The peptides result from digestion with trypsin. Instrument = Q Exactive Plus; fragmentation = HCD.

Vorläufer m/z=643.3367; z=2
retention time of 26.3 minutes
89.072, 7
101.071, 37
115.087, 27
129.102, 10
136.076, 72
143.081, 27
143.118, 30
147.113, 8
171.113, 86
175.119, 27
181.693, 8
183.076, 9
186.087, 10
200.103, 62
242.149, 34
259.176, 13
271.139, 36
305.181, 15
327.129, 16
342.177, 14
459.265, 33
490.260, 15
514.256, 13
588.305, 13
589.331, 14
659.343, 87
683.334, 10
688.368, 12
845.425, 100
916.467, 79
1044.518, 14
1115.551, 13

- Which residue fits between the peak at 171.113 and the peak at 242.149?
  The observed gap, 71.036, agrees with the residue mass of alanine (A), 71.037.

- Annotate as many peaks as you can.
  y1 175.119, y4 459.265, y5 588.305, y6 659.343, y7 845.425, y8 916.467, y9 1044.518, y10 1115.551, b2 171.113, b3 242.149, y9-NH3²⁺ 514.256, a2 143.118, internal-AA-CO 115.087, internal-AA 143.081, internal-GQ 186.087, internal-AQ 200.103, internal-AAQ 271.139, internal-AAQA 342.177, Imm-Q 101.071

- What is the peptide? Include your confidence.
  VAAQAWAEGQVR
Certainty: very high, 99%
Alternatives: none close